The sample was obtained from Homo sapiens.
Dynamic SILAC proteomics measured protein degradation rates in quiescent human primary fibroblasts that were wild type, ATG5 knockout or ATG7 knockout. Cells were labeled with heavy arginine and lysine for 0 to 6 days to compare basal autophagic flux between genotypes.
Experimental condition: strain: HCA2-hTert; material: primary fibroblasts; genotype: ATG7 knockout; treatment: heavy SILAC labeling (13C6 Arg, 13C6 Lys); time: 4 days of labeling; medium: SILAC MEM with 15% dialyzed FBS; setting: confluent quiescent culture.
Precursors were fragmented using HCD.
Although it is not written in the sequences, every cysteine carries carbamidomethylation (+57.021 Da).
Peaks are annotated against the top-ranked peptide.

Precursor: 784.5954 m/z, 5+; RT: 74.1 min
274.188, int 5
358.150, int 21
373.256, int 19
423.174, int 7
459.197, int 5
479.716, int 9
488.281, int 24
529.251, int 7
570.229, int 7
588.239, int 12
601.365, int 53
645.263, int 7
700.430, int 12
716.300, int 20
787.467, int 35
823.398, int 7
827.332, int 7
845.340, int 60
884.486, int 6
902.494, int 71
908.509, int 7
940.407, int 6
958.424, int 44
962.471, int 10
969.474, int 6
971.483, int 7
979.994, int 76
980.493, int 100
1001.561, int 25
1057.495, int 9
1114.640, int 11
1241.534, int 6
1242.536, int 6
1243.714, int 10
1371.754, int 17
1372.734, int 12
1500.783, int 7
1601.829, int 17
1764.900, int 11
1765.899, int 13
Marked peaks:
274.188	y_2 +VR
373.256	y_3 +V
488.281	y_4 +D
601.365	y_5 +L
700.430	y_6 +V
787.467	y_7 +S
902.494	y_8 +D
1001.561	y_9 +V
1114.640	y_10 +L
1371.754	y_13 +GAE
1500.783	y_14 +E
1601.829	y_15 +T
1764.900	y_16 +Y
979.994	y_18^2 +GH
884.486	y_8-H2O
971.483	y_18-NH3^2
358.150	internal GHY
459.197	internal GHYT
980.493	y_18^2 isotope
1765.899	y_16 isotope
First choice: RPDNFIFGQSGAGNNWAKGHYTEGAELVDSVLDVVR 90%
Mods: none
Molecular formula: C173H260N50O55
Precursor mass error: +8.2 ppm
Intensity explained: 67%
Bonds covered: 14 of 35
Residues whose order the peaks leave open: R1-K18, G19-H20, G24-E26, V35-R36